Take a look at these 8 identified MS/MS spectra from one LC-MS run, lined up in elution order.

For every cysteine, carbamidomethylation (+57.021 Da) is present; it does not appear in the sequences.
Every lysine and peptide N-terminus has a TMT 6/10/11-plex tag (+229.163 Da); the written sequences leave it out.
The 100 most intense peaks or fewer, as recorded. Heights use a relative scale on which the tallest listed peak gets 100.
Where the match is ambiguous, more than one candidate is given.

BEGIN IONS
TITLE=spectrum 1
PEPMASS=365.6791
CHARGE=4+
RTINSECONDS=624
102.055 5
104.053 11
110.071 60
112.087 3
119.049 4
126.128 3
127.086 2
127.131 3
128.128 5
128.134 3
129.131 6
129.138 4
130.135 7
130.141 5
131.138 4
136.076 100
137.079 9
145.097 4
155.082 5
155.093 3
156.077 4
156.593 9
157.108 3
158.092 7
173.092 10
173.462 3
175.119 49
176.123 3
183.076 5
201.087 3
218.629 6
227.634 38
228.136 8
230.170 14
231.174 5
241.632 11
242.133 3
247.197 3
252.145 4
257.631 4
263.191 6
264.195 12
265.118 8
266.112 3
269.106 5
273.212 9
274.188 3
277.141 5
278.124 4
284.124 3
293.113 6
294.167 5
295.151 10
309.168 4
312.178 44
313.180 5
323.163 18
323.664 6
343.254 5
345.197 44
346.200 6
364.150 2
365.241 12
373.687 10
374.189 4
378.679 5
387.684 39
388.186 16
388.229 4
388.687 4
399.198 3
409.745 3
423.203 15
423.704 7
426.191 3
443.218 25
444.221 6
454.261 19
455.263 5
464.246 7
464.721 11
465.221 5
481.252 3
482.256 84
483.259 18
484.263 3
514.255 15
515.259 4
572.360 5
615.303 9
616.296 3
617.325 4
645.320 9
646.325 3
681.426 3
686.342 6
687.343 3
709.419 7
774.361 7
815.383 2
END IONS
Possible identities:
1) DHYEATAMHR, probability 0.99
Mods: only the fixed ones | Molecular formula: C59[13C]4H95N18[15N]O19S | Theoretical neutral mass: 1458.6877 Da | Matched intensity: 82% | Backbone bonds with an ion: 9 of 9 | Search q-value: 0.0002 | Source protein: 26S proteasome non-ATPase regulatory subunit 10 (PSMD10, O75832) | Taxon: Homo sapiens | Residues whose order the peaks leave open: none
Interpreted peaks:
mz,ion
102.06,imm(E)
104.05,imm(M)
110.07,imm(H)
112.09,imm(R-17)
126.13,tag reporter
127.13,tag reporter
128.13,tag reporter
128.13,tag reporter
129.13,tag reporter
129.14,tag reporter
130.14,tag reporter
130.14,tag reporter
131.14,tag reporter
136.08,imm(Y)
137.08,imm(Y) iso1
145.10,int. AT-28
155.08,int. AT-18
156.59,y2^2+
157.11,y1-18
158.09,y1-17
173.09,int. AT
175.12,y1
176.12,y1 iso1
183.08,int. EA-18
201.09,int. EA
230.17,intact tag
231.17,intact tag iso1
241.63,b2^2+
242.13,b2^2+ iso1
257.63,y4^2+
265.12,int. YE-28
269.11,int. MH
293.11,int. YE
294.17,y2-18
295.15,y2-17
312.18,y2
313.18,y2 iso1
323.16,b3^2+
323.66,b3^2+ iso1
345.20,b1
346.20,b1 iso1
364.15,int. YEA
378.68,b4-18^2+
387.68,b4^2+
388.19,b4^2+ iso1
388.69,b4^2+ iso2
423.20,b5^2+
423.70,b5^2+ iso1
426.19,y3-17
443.22,y3
444.22,y3 iso1
454.26,a2
455.26,a2 iso1
464.25,b2-18
464.72,b6-18^2+
465.22,b6-18^2+ iso1
482.26,b2
483.26,b2 iso1
484.26,b2 iso2
514.26,y4
515.26,y4 iso1
615.30,y5
617.33,a3
645.32,b3
646.33,b3 iso1
686.34,y6
687.34,y6 iso1
774.36,b4
815.38,y7

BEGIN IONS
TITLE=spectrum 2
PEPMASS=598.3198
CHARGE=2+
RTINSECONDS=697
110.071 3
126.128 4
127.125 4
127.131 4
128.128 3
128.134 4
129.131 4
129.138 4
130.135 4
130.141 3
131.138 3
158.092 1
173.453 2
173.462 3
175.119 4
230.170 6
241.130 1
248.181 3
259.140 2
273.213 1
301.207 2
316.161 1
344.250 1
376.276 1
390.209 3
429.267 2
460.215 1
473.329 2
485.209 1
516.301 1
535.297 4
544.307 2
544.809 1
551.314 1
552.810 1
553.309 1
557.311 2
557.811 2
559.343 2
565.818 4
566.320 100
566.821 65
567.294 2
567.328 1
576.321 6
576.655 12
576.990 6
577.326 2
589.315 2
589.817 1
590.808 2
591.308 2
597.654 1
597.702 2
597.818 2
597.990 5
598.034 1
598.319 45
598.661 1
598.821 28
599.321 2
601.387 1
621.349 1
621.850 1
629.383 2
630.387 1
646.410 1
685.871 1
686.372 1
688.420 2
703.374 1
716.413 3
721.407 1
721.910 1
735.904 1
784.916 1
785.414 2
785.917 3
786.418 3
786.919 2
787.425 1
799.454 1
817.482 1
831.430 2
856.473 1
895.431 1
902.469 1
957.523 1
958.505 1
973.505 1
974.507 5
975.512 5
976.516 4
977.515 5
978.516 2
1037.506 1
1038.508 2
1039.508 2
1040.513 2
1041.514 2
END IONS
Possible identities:
1) AQSLSM[+15.9949]GTR, probability 0.90
Mods: oxidation on M6 | Molecular formula: C45[13C]4H87N14[15N]O17S | Theoretical neutral mass: 1194.6230 Da | Matched intensity: 70% | Backbone bonds with an ion: 6 of 8 | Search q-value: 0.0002 | Source protein: Alpha-aminoadipic semialdehyde synthase, mitochondrial (AASS, Q9UDR5) | Taxon: Homo sapiens | Residues whose order the peaks leave open: M6-T8
Interpreted peaks:
mz,ion
126.13,tag reporter
127.13,tag reporter
127.13,tag reporter
128.13,tag reporter
128.13,tag reporter
129.13,tag reporter
129.14,tag reporter
130.14,tag reporter
130.14,tag reporter
131.14,tag reporter
158.09,y1-17
175.12,y1
230.17,intact tag
259.14,y2-17
273.21,a1
301.21,b1
316.16,y3-17
429.27,b2
516.30,b3
566.32,precursor-64^2+
566.82,precursor-64^2+ iso1
589.32,precursor-18^2+
589.82,precursor-18^2+ iso1
598.32,precursor^2+
598.82,precursor^2+ iso1
599.32,precursor^2+ iso2
601.39,a4
629.38,b4
630.39,b4 iso1
688.42,a5
703.37,y7-64
716.41,b5
799.45,b6-64
831.43,y8-64
856.47,b7-64
895.43,y8
902.47,b7-18
957.52,b8-64

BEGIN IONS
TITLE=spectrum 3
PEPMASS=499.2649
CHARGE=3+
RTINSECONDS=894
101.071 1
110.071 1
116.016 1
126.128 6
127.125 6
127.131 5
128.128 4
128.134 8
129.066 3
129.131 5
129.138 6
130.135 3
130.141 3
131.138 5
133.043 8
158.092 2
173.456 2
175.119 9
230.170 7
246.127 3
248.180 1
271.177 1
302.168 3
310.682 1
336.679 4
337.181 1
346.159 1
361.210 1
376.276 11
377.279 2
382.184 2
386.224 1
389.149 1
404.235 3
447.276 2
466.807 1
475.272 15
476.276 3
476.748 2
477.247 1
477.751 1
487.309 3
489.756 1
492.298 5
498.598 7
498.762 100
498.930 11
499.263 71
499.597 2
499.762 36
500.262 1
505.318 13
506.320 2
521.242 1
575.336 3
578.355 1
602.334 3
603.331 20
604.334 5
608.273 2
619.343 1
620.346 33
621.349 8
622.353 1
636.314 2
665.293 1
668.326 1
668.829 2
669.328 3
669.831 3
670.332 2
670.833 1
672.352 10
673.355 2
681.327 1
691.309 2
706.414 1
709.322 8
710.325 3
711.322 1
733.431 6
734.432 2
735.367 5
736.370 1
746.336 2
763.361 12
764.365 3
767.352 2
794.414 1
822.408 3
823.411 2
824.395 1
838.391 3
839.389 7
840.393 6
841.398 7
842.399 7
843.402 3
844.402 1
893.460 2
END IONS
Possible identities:
1) SSAQCIDEK, probability 0.99
Mods: only the fixed ones | Molecular formula: C56[13C]8H108N14[15N]2O22S | Theoretical neutral mass: 1494.7754 Da | Matched intensity: 50% | Backbone bonds with an ion: 7 of 8 | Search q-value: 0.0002 | Source protein: Tektin-5 (TEKT5, Q96M29) | Taxon: Homo sapiens | Residues whose order the peaks leave open: S1-S2
Interpreted peaks:
mz,ion
101.07,imm(Q)
126.13,tag reporter
127.13,tag reporter
127.13,tag reporter
128.13,tag reporter
128.13,tag reporter
129.13,tag reporter
129.14,tag reporter
130.14,tag reporter
130.14,tag reporter
131.14,tag reporter
133.04,imm(C(cam))
230.17,intact tag
376.28,y1
377.28,y1 iso1
386.22,b2-18
389.15,int. CID
404.24,b2
447.28,a3
475.27,b3
476.28,b3 iso1
487.31,y2-18
499.26,precursor^3+
499.60,precursor^3+ iso1
505.32,y2
506.32,y2 iso1
575.34,a4
602.33,y3-18
603.33,b4
604.33,b4 iso1
620.35,y3
621.35,y3 iso1
622.35,y3 iso2
733.43,y4
734.43,y4 iso1
735.37,a5
736.37,a5 iso1
746.34,b5-17
763.36,b5
764.37,b5 iso1
893.46,y5

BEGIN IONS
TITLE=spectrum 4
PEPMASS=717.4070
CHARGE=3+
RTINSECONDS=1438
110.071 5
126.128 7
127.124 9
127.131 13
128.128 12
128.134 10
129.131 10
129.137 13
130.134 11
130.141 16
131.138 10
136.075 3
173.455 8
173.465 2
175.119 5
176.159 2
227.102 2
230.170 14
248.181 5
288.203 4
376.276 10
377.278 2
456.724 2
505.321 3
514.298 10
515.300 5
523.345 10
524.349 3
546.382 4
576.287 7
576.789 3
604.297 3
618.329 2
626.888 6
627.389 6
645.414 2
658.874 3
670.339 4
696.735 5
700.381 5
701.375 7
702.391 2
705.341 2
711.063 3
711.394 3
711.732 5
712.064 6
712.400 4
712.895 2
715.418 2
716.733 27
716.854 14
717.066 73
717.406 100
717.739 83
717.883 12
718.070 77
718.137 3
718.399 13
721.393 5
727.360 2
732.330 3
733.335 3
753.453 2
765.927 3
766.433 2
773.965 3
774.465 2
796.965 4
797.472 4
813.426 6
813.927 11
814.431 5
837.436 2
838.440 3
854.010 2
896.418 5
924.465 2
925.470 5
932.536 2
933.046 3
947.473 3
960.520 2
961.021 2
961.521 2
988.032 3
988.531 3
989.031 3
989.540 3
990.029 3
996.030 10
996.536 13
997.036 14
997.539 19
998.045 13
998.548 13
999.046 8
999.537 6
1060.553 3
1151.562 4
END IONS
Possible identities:
1) MQDKLNQLSEEK, probability 0.90
Mods: only the fixed ones | Molecular formula: C84[13C]12H163N20[15N]3O29S | Theoretical neutral mass: 2149.2021 Da | Matched intensity: 50% | Backbone bonds with an ion: 5 of 11 | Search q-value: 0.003 | Source protein: Coiled-coil domain-containing protein 40 (CCDC40, Q4G0X9) | Taxon: Homo sapiens | Residues whose order the peaks leave open: M1-D3, K4-Q7, S9-E10
Interpreted peaks:
mz,ion
126.13,tag reporter
127.12,tag reporter
127.13,tag reporter
128.13,tag reporter
128.13,tag reporter
129.13,tag reporter
129.14,tag reporter
130.13,tag reporter
130.14,tag reporter
131.14,tag reporter
230.17,intact tag
376.28,y1
377.28,y1 iso1
505.32,y2
604.30,b3
658.87,b7^2+
711.73,precursor-17^3+
712.06,precursor-17^3+ iso1
712.40,precursor-17^3+ iso2
715.42,b8^2+
717.41,precursor^3+
717.74,precursor^3+ iso1
718.07,precursor^3+ iso2
718.40,precursor^3+ iso3
721.39,y4
773.97,y9^2+
774.47,y9^2+ iso1

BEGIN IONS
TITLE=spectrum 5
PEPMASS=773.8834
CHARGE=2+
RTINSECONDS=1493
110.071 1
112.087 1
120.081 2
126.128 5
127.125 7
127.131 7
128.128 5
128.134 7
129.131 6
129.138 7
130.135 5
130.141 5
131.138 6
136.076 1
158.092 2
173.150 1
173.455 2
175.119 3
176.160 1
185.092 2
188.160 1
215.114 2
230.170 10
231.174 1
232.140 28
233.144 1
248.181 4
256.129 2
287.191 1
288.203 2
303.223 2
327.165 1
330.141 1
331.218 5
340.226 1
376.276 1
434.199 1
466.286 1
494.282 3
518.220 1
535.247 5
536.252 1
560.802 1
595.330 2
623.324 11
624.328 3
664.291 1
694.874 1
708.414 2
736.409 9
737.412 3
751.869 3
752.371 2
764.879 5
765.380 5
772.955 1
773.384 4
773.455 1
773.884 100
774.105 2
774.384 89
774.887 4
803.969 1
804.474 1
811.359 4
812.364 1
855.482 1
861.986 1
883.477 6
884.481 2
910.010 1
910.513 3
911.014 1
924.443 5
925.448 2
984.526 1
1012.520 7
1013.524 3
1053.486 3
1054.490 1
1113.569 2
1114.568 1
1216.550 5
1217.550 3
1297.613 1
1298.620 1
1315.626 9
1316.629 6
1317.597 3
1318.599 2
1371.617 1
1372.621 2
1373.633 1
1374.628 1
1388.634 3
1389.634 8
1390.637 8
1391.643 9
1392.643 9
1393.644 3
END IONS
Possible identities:
1) TYEIFETSDGR, probability 0.99
Mods: only the fixed ones | Molecular formula: C65[13C]4H104N15[15N]O24 | Theoretical neutral mass: 1545.7514 Da | Matched intensity: 82% | Backbone bonds with an ion: 9 of 10 | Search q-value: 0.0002 | Source protein: Testis-specific serine/threonine-protein kinase 2 (TSSK2, Q96PF2) | Taxon: Homo sapiens | Residues whose order the peaks leave open: S8-D9
Interpreted peaks:
mz,ion
112.09,imm(R-17)
120.08,imm(F)
126.13,tag reporter
127.13,tag reporter
127.13,tag reporter
128.13,tag reporter
128.13,tag reporter
129.13,tag reporter
129.14,tag reporter
130.14,tag reporter
130.14,tag reporter
131.14,tag reporter
136.08,imm(Y)
158.09,y1-17
175.12,y1
215.11,y2-17
230.17,intact tag
231.17,intact tag iso1
232.14,y2
233.14,y2 iso1
303.22,a1
330.14,y3-17
331.22,b1
434.20,y4
466.29,a2
494.28,b2
518.22,y5-17
535.25,y5
536.25,y5 iso1
595.33,a3
623.32,b3
624.33,b3 iso1
664.29,y6
708.41,a4
736.41,b4
737.41,b4 iso1
764.88,precursor-18^2+
765.38,precursor-18^2+ iso1
773.88,precursor^2+
774.38,precursor^2+ iso1
774.89,precursor^2+ iso2
811.36,y7
812.36,y7 iso1
855.48,a5
883.48,b5
884.48,b5 iso1
924.44,y8
925.45,y8 iso1
984.53,a6
1012.52,b6
1013.52,b6 iso1
1053.49,y9
1054.49,y9 iso1
1113.57,b7
1114.57,b7 iso1
1216.55,y10
1217.55,y10 iso1
1297.61,b9-18
1298.62,b9-18 iso1
1315.63,b9
1316.63,b9 iso1

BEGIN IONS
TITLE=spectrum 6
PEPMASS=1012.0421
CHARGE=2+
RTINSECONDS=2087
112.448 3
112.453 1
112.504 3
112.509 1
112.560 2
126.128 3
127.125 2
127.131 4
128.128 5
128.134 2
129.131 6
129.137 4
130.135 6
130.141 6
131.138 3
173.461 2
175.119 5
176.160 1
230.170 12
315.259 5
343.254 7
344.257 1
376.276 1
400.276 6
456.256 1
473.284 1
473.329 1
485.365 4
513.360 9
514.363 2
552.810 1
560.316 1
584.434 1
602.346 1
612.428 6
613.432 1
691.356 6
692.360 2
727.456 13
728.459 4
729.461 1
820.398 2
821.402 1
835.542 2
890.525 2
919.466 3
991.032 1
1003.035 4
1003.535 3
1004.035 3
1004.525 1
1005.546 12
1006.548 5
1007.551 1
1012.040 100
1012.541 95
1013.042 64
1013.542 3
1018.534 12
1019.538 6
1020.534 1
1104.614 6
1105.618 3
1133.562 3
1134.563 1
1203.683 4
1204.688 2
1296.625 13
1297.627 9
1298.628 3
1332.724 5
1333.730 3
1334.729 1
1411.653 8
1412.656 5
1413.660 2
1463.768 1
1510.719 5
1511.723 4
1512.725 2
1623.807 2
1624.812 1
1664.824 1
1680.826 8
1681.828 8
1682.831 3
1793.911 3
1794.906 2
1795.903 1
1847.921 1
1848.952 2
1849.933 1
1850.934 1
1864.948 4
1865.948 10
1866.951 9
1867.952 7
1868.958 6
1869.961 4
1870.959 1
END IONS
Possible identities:
1) LGLVDYDVVEMSNLAR, probability 0.99
Mods: only the fixed ones | Molecular formula: C86[13C]4H148N21[15N]O28S | Theoretical neutral mass: 2022.0659 Da | Matched intensity: 89% | Backbone bonds with an ion: 13 of 15 | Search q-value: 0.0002 | Source protein: Adenylyltransferase and sulfurtransferase MOCS3 (MOCS3, O95396) | Taxon: Homo sapiens | Residues whose order the peaks leave open: N13-A15
Interpreted peaks:
mz,ion
126.13,tag reporter
127.13,tag reporter
127.13,tag reporter
128.13,tag reporter
128.13,tag reporter
129.13,tag reporter
129.14,tag reporter
130.14,tag reporter
130.14,tag reporter
131.14,tag reporter
175.12,y1
230.17,intact tag
315.26,a1
343.25,b1
344.26,b1 iso1
400.28,b2
456.26,y4-17
473.28,y4
485.37,a3
513.36,b3
514.36,b3 iso1
560.32,y5
584.43,a4
612.43,b4
613.43,b4 iso1
691.36,y6
692.36,y6 iso1
727.46,b5
728.46,b5 iso1
729.46,b5 iso2
820.40,y7
821.40,y7 iso1
890.53,b6
919.47,y8
1003.04,precursor-18^2+
1003.54,precursor-18^2+ iso1
1004.04,precursor-18^2+ iso2
1005.55,b7
1006.55,b7 iso1
1007.55,b7 iso2
1012.04,precursor^2+
1012.54,precursor^2+ iso1
1013.04,precursor^2+ iso2
1013.54,precursor^2+ iso3
1018.53,y9
1019.54,y9 iso1
1020.53,y9 iso2
1104.61,b8
1105.62,b8 iso1
1133.56,y10
1134.56,y10 iso1
1203.68,b9
1204.69,b9 iso1
1296.63,y11
1297.63,y11 iso1
1298.63,y11 iso2
1332.72,b10
1333.73,b10 iso1
1334.73,b10 iso2
1411.65,y12
1412.66,y12 iso1
1413.66,y12 iso2
1463.77,b11
1510.72,y13
1511.72,y13 iso1
1512.73,y13 iso2
1623.81,y14
1624.81,y14 iso1
1680.83,y15
1681.83,y15 iso1
1682.83,y15 iso2
1848.95,b15

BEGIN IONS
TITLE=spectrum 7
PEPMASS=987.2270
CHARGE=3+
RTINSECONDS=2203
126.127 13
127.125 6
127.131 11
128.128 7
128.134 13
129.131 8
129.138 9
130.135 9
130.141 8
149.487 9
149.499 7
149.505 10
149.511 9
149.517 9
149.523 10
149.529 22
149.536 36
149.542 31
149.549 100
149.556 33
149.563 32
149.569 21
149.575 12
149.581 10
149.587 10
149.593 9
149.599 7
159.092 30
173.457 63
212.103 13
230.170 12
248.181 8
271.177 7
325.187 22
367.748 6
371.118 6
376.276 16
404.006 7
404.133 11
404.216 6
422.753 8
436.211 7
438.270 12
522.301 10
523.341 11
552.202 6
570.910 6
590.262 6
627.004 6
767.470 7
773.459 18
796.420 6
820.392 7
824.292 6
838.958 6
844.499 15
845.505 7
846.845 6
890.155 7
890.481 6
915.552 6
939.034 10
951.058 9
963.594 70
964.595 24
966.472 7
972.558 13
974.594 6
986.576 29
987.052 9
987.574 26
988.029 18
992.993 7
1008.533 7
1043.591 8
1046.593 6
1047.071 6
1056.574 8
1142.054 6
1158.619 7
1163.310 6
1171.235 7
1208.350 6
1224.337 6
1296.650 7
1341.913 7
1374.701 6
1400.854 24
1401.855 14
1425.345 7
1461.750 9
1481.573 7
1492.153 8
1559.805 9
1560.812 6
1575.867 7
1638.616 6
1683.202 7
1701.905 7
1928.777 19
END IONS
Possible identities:
1) VTTELAQADSSQVPNLIPVLMFK, probability 0.90
Mods: only the fixed ones | Molecular formula: C128[13C]8H225N29[15N]2O39S | Theoretical neutral mass: 2958.6506 Da | Matched intensity: 27% | Backbone bonds with an ion: 10 of 22 | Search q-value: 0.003 | Source protein: Focadhesin (FOCAD, Q5VW36) | Taxon: Homo sapiens | Residues whose order the peaks leave open: V1-L5, S10-V13, P14-I17, P18-V19, L20-M21
Interpreted peaks:
mz,ion
126.13,tag reporter
127.13,tag reporter
127.13,tag reporter
128.13,tag reporter
128.13,tag reporter
129.13,tag reporter
129.14,tag reporter
130.14,tag reporter
130.14,tag reporter
230.17,intact tag
376.28,y1
523.34,y2
767.47,y4
773.46,b5
844.50,b6
845.51,b6 iso1
963.59,y6
964.60,y6 iso1
972.56,b7
1043.59,b8
1158.62,b9
1400.85,y10
1401.86,y10 iso1
1559.81,b13
1560.81,b13 iso1

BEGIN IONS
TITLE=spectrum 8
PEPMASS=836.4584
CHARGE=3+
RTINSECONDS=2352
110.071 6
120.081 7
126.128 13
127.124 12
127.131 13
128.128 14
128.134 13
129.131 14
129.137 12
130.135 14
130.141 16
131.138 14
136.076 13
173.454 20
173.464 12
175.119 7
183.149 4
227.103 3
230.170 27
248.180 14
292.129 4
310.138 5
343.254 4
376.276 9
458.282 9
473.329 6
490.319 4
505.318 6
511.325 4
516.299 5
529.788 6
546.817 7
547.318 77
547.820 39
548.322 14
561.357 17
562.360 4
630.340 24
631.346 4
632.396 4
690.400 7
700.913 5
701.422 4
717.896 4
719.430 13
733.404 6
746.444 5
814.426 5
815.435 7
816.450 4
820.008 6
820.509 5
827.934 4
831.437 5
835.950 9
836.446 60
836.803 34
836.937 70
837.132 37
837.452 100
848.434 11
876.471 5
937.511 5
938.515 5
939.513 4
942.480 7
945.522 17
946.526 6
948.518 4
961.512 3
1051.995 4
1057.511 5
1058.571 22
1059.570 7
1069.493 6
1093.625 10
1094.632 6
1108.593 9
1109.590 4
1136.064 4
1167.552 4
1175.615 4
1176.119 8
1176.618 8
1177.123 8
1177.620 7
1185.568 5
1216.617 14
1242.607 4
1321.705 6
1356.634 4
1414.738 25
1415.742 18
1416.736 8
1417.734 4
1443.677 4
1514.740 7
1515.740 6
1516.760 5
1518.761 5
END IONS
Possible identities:
1) EVYKDPPLCAWEANK, probability 0.99
Mods: only the fixed ones | Molecular formula: C106[13C]12H182N23[15N]3O31S | Theoretical neutral mass: 2506.3499 Da | Matched intensity: 38% | Backbone bonds with an ion: 8 of 14 | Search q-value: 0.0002 | Source protein: Sperm microtubule inner protein 6 (SPMIP6, Q8NCR6) | Taxon: Homo sapiens | Residues whose order the peaks leave open: E1-V2, Y3-D5, P6-L8, C9-A10
Interpreted peaks:
mz,ion
126.13,tag reporter
127.12,tag reporter
127.13,tag reporter
128.13,tag reporter
128.13,tag reporter
129.13,tag reporter
129.14,tag reporter
130.14,tag reporter
130.14,tag reporter
131.14,tag reporter
136.08,imm(Y)
230.17,intact tag
310.14,int. DPP
376.28,y1
458.28,b2
490.32,y2
547.32,b5^2+
547.82,b5^2+ iso1
548.32,b5^2+ iso2
561.36,y3
562.36,y3 iso1
690.40,y4
700.91,b8^2+
733.40,int. YKDP
816.45,b10^2+
876.47,y5
1093.63,b5
1094.63,b5 iso1
1414.74,y10
1415.74,y10 iso1
1416.74,y10 iso2
1417.73,y10 iso3

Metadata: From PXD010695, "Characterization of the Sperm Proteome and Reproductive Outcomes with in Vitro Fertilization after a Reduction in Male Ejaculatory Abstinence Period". The sample was obtained from Homo sapiens. Sample conditions: material: sperm from semen; clinical group: normal. enzyme=trypsin. The peptide ions were fragmented by HCD; the mass spectrometer was Orbitrap Fusion.